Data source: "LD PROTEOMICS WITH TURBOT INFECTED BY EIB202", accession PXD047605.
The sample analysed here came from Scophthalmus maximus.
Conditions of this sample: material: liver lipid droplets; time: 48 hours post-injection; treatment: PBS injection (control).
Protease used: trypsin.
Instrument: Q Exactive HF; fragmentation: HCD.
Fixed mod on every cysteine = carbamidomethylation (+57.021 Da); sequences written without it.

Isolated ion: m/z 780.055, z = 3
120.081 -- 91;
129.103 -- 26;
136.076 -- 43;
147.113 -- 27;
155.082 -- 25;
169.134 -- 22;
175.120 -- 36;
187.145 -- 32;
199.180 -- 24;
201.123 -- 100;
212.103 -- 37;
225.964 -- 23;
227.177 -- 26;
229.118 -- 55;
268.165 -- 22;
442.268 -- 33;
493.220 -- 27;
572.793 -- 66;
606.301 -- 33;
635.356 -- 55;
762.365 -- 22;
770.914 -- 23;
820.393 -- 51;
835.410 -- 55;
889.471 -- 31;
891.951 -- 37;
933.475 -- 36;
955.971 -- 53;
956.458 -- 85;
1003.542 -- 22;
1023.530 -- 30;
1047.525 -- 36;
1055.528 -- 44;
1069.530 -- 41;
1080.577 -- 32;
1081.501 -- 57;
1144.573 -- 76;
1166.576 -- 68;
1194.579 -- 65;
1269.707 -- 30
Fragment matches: 120.081 F immonium, 175.120 y1, 201.123 a2, 212.103 PN internal, 229.118 b2, 493.220 y5, 572.793 y11²⁺, 606.301 y6, 820.393 y8, 835.410 y15²⁺, 891.951 y16²⁺, 933.475 y9, 955.971 y17²⁺, 1023.530 y19-CH4SO²⁺, 1047.525 y10, 1055.528 y19²⁺, 1080.577 y11-CH4SO, 1081.501 b9, 1144.573 y11, 1166.576 a10, 1194.579 b10
Possible peptides:
* DIAQQLFENIPNIDVIM[Oxidation]GGGR with a sodium ion in place of a proton (+21.982 Da) (unlocalised) - 0.90
Measured neutral mass: 2337.143 Da